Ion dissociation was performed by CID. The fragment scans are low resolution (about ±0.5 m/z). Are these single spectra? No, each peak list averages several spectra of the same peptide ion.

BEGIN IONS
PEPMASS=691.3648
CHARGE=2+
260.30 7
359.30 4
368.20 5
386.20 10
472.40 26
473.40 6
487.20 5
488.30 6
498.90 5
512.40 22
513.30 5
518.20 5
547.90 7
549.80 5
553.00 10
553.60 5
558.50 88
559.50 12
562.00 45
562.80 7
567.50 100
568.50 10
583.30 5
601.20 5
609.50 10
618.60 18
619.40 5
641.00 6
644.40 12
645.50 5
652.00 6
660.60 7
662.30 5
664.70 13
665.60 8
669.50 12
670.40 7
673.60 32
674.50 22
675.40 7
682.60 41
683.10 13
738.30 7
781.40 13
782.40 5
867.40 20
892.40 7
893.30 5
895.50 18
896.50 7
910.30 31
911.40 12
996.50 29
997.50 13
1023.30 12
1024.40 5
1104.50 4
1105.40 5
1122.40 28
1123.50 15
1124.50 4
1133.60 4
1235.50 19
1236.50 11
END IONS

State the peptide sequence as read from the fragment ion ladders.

Taking the precursor at m/z 691.3648 with its charge of 2+, we get a neutral mass of 1380.715 Da.

With water plus a proton (19.018) as the starting point, the y ladder from the C-terminus reads:
y2 260.30: +241.28 = a gap that fits K/Q + L/I (order open)
y3 359.30: +99.00 = V
y4 472.40: +113.10 = L/I
y6 644.40: +172.00 = a gap that fits A + T, or D + G (order open)
y7 781.40: +137.00 = H
y8 895.50: +114.10 = N
y9 996.50: +101.00 = T
y10 1133.60: +137.10 = H
Going from the last y ion to the whole peptide (MH+): 248.12 = a gap that fits F + T, or M(+15.99) + T (order open)

We read the b series from the N-terminus, starting from a proton (1.007):
b ion 386.20: +385.19 = a stretch that the mass alone does not identify
b ion 487.20: +101.00 = T
b ion 601.20: +114.00 = N
b ion 738.30: +137.10 = H
b ion 910.30: +172.00 = a gap that fits A + T, or D + G (order open)
b ion 1023.30: +113.00 = L/I
b ion 1122.40: +99.10 = V
b ion 1235.50: +113.10 = L/I
Last b ion to whole peptide (MH+, less water): 128.21 = K/Q

So far the sequence reads [gap 248.12]HTNH[gap 172.00]LVL(K/Q), with masses in place of the unread parts. Read L as L or I.

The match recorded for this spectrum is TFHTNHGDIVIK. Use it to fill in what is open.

248.12 = TF (calculated 248.116)
172.00 = GD (calculated 172.048)
Its calculated mass is 1380.715 Da, and the precursor gives 1380.715.

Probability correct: 0.99
Ions assigned:
- y10(2+), 567.50
- y10-H2O(2+), 558.50
- b10(2+), 562.00
- p-H2O(2+), 682.60
- b8, 910.30
- y9, 996.50
- b10, 1122.40
- y4, 472.40
- b9(2+), 512.40
- b11, 1235.50
- y8, 895.50
- b10 iso1, 1123.50
- y9 iso1, 997.50
- y7, 781.40
- y6, 644.40
- b9, 1023.30
- b8 iso1, 911.40
- b11 iso1, 1236.50
- b3, 386.20
- y2, 260.30
- y8 iso1, 896.50
- b6, 738.30
- b8-H2O, 892.40
- y11(2+), 641.00
- y4 iso1, 473.40
- b5, 601.20
- b3-H2O, 368.20
- b9 iso1, 1024.40
- y7 iso1, 782.40
- y9(2+), 498.90
- b10-NH3, 1105.40
- y6 iso1, 645.50
- b5-H2O, 583.30
- b4, 487.20
- y3, 359.30
- b10-H2O, 1104.50
- y10, 1133.60